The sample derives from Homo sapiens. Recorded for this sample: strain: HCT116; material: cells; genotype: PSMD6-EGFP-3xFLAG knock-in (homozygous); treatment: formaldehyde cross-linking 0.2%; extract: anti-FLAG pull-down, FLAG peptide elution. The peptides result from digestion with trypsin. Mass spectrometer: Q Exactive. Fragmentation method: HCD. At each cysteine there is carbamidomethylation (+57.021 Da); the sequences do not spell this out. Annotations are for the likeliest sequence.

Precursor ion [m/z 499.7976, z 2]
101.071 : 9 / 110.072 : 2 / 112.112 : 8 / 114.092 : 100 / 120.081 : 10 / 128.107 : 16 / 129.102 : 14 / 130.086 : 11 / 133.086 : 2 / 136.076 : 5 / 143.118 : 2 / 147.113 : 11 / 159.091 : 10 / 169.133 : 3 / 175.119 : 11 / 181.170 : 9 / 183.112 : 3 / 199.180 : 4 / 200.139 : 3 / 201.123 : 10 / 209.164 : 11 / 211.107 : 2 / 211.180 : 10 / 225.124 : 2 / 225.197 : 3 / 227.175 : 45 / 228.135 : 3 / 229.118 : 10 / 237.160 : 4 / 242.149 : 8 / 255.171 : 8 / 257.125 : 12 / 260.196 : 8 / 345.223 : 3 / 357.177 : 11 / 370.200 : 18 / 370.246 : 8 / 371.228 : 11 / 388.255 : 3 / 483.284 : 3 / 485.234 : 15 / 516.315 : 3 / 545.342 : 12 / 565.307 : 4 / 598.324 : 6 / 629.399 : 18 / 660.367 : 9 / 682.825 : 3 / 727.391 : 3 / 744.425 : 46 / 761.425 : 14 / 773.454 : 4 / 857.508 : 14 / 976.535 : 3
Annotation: [(147.113, "y(1)"), (260.196, "y(2)"), (388.255, "y(3)"), (516.315, "y(4)"), (629.399, "y(5)"), (744.425, "y(6)"), (857.508, "y(7)"), (255.171, "b(2)"), (370.200, "b(3)"), (483.284, "b(4)"), (129.102, "y(1)-H2O"), (130.086, "y(1)-NH3"), (370.246, "y(3)-H2O"), (371.228, "y(3)-NH3"), (727.391, "y(6)-NH3"), (237.160, "b(2)-H2O"), (114.092, "a(1)"), (227.175, "a(2)"), (201.123, "int LD-CO"), (229.118, "int LD"), (242.149, "int LQ"), (257.125, "int QQ"), (357.177, "int DLQ"), (485.234, "int DLQQ"), (101.071, "imm. Q")]
Sequence: [Acetyl]-VLDLQQIK, probability 85%
PTMs: acetylation on the N-terminus | Elemental formula: C45H79N11O14 | Share of listed intensity explained: 69% | Bond coverage: 7 of 7 | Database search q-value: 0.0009 | Taxon: Homo sapiens | Measured neutral mass: 997.581 Da | Order not fixed by the main ion series: none